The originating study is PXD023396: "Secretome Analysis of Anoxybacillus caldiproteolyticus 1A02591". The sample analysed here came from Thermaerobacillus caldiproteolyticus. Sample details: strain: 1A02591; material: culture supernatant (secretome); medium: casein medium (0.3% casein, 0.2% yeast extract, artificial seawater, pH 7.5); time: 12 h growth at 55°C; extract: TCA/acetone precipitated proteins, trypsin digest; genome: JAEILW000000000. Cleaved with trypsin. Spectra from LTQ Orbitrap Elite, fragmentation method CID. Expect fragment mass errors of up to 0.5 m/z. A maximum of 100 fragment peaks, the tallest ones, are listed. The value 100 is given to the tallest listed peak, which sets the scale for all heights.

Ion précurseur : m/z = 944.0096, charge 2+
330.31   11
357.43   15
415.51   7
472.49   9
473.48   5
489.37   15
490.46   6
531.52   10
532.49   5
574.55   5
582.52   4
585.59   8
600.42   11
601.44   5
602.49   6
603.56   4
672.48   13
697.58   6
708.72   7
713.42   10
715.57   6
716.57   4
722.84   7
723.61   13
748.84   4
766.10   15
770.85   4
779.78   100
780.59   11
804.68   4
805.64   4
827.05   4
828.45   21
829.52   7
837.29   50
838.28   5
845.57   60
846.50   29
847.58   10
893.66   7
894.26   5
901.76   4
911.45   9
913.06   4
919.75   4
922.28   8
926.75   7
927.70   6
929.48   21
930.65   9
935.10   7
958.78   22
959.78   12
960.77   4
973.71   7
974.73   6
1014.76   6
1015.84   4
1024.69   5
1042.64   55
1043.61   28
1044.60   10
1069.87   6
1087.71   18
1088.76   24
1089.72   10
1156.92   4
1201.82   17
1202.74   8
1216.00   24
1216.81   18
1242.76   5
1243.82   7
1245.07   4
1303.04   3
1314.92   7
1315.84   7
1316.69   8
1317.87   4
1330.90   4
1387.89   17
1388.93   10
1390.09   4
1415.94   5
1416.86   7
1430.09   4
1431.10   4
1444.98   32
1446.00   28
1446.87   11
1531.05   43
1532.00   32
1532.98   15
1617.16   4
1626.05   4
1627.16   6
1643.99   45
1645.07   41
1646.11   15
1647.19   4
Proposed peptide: TLDIGGDKELPYLDLPK
Probability: 99%
Mods: none
Calculated mass: 1886.0037 Da
Mass error: +0.5 ppm
Matched intensity: 62%
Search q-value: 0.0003
From protein: Phosphoenolpyruvate-protein phosphotransferase (HNR31_000980, A0A7W0BY37)
Location: 334-350
Taxon: Thermaerobacillus caldiproteolyticus
Measured neutral mass: 1886.005 Da
Fragment assignments:
330.31,b3+
357.43,y3+
472.49,y4+
585.59,y5+
672.48,b7+
766.10,b14++
779.78,y14++
837.29,y15++
845.57,y7+
846.50,y7+ isotope
893.66,y16++
929.48,b9+
930.65,b9+ isotope
935.10,precursor-H2O++
958.78,y8+
959.78,y8+ isotope
1024.69,b10-H2O+
1042.64,b10+
1043.61,b10+ isotope
1087.71,y9+
1216.00,y10+
1216.81,y10+ isotope
1330.90,y11+
1387.89,y12+
1388.93,y12+ isotope
1415.94,b13+
1444.98,y13+
1446.00,y13+ isotope
1531.05,b14+
1532.00,b14+ isotope
1626.05,b15-H2O+
1643.99,b15+
1645.07,b15+ isotope